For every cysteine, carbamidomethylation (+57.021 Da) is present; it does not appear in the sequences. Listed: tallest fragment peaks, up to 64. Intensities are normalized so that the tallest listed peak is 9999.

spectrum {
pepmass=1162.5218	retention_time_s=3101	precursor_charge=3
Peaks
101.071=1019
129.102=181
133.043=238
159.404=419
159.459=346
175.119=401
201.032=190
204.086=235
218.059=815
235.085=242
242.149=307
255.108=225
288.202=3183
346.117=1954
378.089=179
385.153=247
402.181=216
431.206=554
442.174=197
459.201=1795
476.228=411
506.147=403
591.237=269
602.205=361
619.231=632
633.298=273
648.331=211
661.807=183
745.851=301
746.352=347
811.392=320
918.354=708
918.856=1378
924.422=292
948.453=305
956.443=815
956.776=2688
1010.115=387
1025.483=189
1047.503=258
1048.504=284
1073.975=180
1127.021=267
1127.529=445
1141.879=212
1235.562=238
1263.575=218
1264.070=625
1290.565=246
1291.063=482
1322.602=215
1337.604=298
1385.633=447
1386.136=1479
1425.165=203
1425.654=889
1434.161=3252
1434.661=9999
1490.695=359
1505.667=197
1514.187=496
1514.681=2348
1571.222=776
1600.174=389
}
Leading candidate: GCQLCPPFGSEGFREICPAGPGYHYSASDLR
Confidence: 0.99
Molecular formula: C151H221N43O47S3
Explained intensity: 65%
Protein: Latent-transforming growth factor beta-binding protein 4 (LTBP4, Q8N2S1)
Position in protein: 443-473
Taxon: Homo sapiens
Observed mass: 3484.544 Da
Order not shown by the fragments: G1-C2, P7-F8, G9-E11, G12-C17, P18-A19, P21-Y23, S26-D29
Fragment annotation: 1434.661 (y26²⁺ M+1), 1434.161 (y26²⁺), 288.202 (y2), 346.117 (b3), 459.201 (b4), 101.071 (Imm-Q), 1425.654 (y26-NH3²⁺), 218.059 (b2), 619.231 (b5), 1264.070 (y23²⁺ M+1), 431.206 (a4), 1514.187 (y27²⁺), 1385.633 (y25²⁺), 1127.529 (y20²⁺ M+1), 175.119 (y1), 602.205 (b5-NH3), 1490.695 (y14), 746.352 (y14²⁺ M+1), 811.392 (y7), 948.453 (y8), 745.851 (y14²⁺), 633.298 (y11²⁺), 591.237 (a5), 1127.021 (y20²⁺), 133.043 (Imm-C(cam)), 1263.575 (y23²⁺), 402.181 (internal-CQL), 1322.602 (y12), 648.331 (y6), 1425.165 (y26-H2O²⁺), 1505.667 (y27-NH3²⁺), 442.174 (b4-NH3), 661.807 (y12²⁺)

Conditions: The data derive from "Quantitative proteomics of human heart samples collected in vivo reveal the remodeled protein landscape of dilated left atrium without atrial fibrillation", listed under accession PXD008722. The sample material stems from Homo sapiens. Conditions of this sample: material: right atrium biopsy; clinical group: mitral valve regurgitation; fraction: 2. For digestion, trypsin was used. Measured on Q Exactive (HCD).